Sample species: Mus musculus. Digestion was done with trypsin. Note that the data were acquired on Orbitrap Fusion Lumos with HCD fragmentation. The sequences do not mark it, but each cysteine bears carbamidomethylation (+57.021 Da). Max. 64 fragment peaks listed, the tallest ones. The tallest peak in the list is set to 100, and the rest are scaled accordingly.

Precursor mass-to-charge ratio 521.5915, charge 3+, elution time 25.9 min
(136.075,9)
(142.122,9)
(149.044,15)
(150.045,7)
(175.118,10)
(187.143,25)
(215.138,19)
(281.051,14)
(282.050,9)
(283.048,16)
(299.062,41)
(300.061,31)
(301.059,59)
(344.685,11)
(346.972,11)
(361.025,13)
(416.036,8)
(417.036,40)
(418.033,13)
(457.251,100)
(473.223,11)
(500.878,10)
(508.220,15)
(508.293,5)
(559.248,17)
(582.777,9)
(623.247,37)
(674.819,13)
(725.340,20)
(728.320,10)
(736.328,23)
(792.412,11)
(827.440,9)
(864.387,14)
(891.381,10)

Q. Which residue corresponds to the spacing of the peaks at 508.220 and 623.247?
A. Observed 115.027, residue mass 115.027, matched to aspartate (D).

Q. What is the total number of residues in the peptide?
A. 13 residues.

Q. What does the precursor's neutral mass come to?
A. Applying (m/z − 1.00728) × 3 yields 1561.753 Da.

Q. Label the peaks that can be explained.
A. 175.118: y1 +R, 508.220: y4 +DAM[Oxidation], 623.247: y5 +D, 736.328: y6 +I, 864.387: y7 +Q, 674.819: y11(2+), 725.340: y12(2+) +T, 215.138: b2 +LT, 827.440: b7, 559.248: y5-CH4SO, 187.143: a2

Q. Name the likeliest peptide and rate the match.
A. LTGQGK[GG]QIDDAM[Oxidation]R
Estimated confidence: near certain

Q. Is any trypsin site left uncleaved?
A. There are none.

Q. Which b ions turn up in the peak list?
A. b2 and b7.